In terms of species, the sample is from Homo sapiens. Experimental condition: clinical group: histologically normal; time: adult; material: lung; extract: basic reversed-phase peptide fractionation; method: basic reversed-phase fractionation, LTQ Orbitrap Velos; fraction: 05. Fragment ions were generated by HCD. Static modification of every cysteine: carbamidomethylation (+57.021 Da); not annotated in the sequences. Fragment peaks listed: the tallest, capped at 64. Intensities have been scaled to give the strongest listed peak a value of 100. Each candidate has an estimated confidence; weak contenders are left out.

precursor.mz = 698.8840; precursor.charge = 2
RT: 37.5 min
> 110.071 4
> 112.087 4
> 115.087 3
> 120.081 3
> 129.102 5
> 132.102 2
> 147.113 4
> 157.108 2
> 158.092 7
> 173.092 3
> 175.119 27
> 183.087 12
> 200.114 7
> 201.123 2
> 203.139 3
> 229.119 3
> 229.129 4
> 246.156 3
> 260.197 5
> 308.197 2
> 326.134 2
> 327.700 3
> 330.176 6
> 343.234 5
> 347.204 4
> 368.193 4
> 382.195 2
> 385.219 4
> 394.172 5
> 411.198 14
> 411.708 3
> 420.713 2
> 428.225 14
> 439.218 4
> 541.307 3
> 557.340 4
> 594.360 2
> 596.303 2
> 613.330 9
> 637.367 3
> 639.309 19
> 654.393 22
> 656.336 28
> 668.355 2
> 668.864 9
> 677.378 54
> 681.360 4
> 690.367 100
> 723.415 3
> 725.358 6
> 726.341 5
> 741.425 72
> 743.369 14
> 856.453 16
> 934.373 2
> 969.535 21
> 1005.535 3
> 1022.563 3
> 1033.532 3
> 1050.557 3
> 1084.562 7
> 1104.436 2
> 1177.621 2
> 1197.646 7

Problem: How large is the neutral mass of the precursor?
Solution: Evaluating 2 × (m/z − 1.00728) gives 1395.753 Da.

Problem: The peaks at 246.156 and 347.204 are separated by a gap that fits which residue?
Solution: The residue matching the gap of 101.048 is threonine (T), residue mass 101.048.

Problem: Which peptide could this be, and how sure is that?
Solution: {"(carb)-RLDIDSPPITAR": "high"}

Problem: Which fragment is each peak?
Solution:
112.087,immonium R-NH3
157.108,y1-H2O
158.092,y1-NH3
173.092,internal-TA
175.119,y1
200.114,b1
201.123,internal-LD-CO
229.119,internal-LD
229.129,y2-NH3
246.156,y2
308.197,internal-PPI
327.700,y6^2+
330.176,y3-NH3
347.204,y3
411.198,b3-NH3
411.708,b7-H2O^2+
420.713,b7^2+
428.225,b3
541.307,b4
557.340,y5
637.367,y6-NH3
639.309,b5-NH3
654.393,y6
656.336,b5
690.367,precursor-NH3^2+
723.415,y7-H2O
725.358,b6-H2O
726.341,b6-NH3
741.425,y7
743.369,b6
856.453,y8
969.535,y9
1022.563,a9
1033.532,b9-NH3
1050.557,b9
1084.562,y10
1197.646,y11

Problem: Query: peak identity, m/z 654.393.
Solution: The peak at m/z 654.393 comes from y6, that is, the last 6 residues (PPITAR), charge 1+.

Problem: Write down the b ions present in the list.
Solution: b1, b3, b4, b5, b6, b7 and b9.

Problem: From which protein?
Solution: Pyruvate kinase PKM (PKM, P14618), residues 32 to 43.